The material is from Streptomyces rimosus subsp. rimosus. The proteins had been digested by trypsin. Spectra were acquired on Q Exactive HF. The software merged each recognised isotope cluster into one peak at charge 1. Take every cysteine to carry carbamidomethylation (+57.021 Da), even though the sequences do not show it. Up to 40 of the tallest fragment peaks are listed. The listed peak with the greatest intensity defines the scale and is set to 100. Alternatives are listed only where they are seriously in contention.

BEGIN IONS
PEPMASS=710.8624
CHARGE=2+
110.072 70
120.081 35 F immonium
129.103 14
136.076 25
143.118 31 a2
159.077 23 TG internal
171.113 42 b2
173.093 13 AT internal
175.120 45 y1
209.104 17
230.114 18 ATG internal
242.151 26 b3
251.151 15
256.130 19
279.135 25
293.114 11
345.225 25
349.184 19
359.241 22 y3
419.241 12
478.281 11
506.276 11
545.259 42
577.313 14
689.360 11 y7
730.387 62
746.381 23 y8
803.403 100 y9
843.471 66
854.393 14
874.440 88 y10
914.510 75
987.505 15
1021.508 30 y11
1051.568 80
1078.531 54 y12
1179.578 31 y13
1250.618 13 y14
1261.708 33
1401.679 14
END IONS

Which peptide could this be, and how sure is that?
AVATGFAGGGTGDALR
How sure: 0.99

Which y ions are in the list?
y1, y3, y7, y8, y9, y10, y11, y12, y13 and y14.

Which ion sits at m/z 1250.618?
m/z 1250.618 corresponds to y14, i.e. the last 14 residues (ATGFAGGGTGDALR), charge 1+.

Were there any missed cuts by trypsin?
There are none.